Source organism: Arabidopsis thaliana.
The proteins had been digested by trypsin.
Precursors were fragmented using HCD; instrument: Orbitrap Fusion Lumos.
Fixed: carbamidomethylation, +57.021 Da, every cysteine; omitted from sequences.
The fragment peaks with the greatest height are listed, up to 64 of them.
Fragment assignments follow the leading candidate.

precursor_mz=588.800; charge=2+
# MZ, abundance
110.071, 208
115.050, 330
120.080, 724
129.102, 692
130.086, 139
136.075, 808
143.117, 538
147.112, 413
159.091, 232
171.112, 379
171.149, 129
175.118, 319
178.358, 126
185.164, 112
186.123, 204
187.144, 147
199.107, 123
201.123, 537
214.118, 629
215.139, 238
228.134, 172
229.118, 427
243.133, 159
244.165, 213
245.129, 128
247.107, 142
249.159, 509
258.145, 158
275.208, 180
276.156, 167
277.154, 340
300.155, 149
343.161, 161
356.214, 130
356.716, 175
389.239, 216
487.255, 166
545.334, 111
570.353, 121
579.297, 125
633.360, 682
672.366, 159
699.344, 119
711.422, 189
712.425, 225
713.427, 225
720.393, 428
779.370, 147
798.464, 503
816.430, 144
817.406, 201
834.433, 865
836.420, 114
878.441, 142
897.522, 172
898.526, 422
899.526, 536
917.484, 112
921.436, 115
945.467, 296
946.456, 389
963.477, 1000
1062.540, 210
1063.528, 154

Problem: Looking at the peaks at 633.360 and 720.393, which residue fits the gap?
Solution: Between the peaks lies a gap of 87.033, matching serine (S), for which the residue mass is 87.032.

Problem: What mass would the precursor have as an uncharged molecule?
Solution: Mass (neutral) 1175.585 Da, computed as (m/z − 1.00728) × 2.

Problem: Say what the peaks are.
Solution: 147.11 y1, 276.16 y2, 389.24 y3, 633.36 y5, 720.39 y6, 834.43 y7, 963.48 y8, 1062.54 y9, 115.05 b1, 214.12 b2, 343.16 b3, 129.10 y1-18, 130.09 y1-17, 258.15 y2-18, 816.43 y7-18, 817.41 y7-17, 945.47 y8-18, 946.46 y8-17, 186.12 a2, 487.26 PFLE internal, 120.08 F immonium

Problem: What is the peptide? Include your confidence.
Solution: [Carbamyl]-AVENSPFLEK
Confidence: 0.90
Close rivals: n/a

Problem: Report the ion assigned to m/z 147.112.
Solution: That's y1 at m/z 147.112, in other words the last residue (K), charge 1+.

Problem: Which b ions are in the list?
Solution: b1, b2 and b3.

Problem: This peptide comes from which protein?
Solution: Heat shock protein 90-2 (HSP90-2, P55737), residues 472 to 481; it is shared, with other genes numbering 9.

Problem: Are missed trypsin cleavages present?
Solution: No, none.